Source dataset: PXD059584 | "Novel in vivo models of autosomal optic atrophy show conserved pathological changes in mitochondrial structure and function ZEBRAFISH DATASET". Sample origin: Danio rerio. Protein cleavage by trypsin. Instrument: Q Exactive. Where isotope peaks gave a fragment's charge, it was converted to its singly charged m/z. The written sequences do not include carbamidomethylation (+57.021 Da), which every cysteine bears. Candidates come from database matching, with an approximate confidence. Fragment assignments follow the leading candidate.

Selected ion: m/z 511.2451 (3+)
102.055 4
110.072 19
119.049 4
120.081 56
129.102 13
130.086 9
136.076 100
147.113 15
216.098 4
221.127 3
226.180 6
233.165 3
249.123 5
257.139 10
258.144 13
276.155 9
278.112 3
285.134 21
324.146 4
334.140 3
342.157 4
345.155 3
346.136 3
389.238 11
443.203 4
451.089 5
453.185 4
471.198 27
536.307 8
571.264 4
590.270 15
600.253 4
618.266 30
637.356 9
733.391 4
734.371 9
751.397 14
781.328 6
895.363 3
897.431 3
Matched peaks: imm E 102.055 | imm H 110.072 | imm F 120.081 | y1-H2O 129.102 | y1-NH3 130.086 | imm Y 136.076 | y1 147.113 | internal NT 216.098 | internal TF-CO 221.127 | internal TF 249.123 | a2 257.139 | y2-H2O 258.144 | y2 276.155 | internal YN 278.112 | b2 285.134 | b3-H2O 324.146 | internal FGE 334.140 | b3 342.157 | y3 389.238 | a4 443.203 | b4-H2O 453.185 | b4 471.198 | y4 536.307 | a5 590.270 | b5-H2O 600.253 | b5 618.266 | y5 637.356 | y6-H2O 733.391 | y6-NH3 734.371 | y6 751.397 | b6 781.328 | b7 895.363 | y7-NH3 897.431
Interpretation: HFGEFYNTFLEK (very high)
PTMs: none
Elemental formula: C74H98N16O20
Cleavages seen: 10 of 11
From protein: Rho guanine nucleotide exchange factor 1 isoform X1 (arhgef1, A0A8M9P7X5)
Residues: 117-128
Protein's organism: Danio rerio
Measured neutral mass: 1530.713 Da
Order taken from the database: H1-F2